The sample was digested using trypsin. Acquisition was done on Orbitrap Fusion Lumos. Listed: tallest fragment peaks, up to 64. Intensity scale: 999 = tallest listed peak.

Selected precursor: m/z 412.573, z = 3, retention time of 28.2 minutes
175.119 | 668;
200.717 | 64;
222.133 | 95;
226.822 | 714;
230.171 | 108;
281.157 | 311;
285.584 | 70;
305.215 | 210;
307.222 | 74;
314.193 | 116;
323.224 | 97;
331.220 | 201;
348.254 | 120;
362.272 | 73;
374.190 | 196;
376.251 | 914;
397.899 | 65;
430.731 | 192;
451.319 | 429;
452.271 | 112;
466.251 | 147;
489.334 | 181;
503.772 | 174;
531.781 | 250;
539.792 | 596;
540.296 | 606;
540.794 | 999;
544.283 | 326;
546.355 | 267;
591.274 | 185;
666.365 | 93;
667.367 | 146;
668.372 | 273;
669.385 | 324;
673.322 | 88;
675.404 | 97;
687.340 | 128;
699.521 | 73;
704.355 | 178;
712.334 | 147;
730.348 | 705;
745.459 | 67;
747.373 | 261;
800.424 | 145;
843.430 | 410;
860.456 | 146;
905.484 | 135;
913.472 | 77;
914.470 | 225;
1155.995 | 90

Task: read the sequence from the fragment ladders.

The precursor's neutral mass is 1234.697 Da, given m/z 412.573 and charge 3+.

y ladder, read from the C-terminal end, beginning with water plus a proton (19.018):
y1 175.119: +156.101 = R
y2 331.220: +156.101 = R
y 747.373: +416.153 = a gap of unknown composition
y 860.456: +113.083 = L/I
MH+ - last y ion: 375.25 = A with the terminal +304.21

The b series goes from the N-terminus, and its starting value is a proton (1.007):
b1 376.251: +375.244 = A with the terminal +304.21
b2 489.334: +113.083 = L/I
b3 546.355: +57.021 = G
b4 675.404: +129.049 = E
b6 905.484: +230.080 = a gap consistent with E + T
Delta mass, final b ion to full peptide (MH+ minus water): 312.21 = perhaps R + R

So far the sequence reads (+304.21)-ALGE[230.080]RR, with masses in place of the unread parts. Leu and Ile weigh the same, so both are written L.

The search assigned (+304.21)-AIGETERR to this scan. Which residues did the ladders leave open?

TE weighs 230.090, for the gap of 230.080.
The whole peptide comes to 1234.695 Da, against 1234.697 measured.

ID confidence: secure
Annotation: b1 at 376.251, y6-NH3 at 730.348, y1 at 175.119, y7-NH3 at 843.430, y4-NH3 at 544.283, y4++ at 281.157, b3 at 546.355, y6 at 747.373, cleaved tag at 305.215, y2 at 331.220, y6++ at 374.190, y7++ at 430.731, b2 at 489.334, y7 at 860.456, b6 at 905.484, a1 at 348.254, y2-NH3 at 314.193, b4 at 675.404, y5-NH3 at 673.322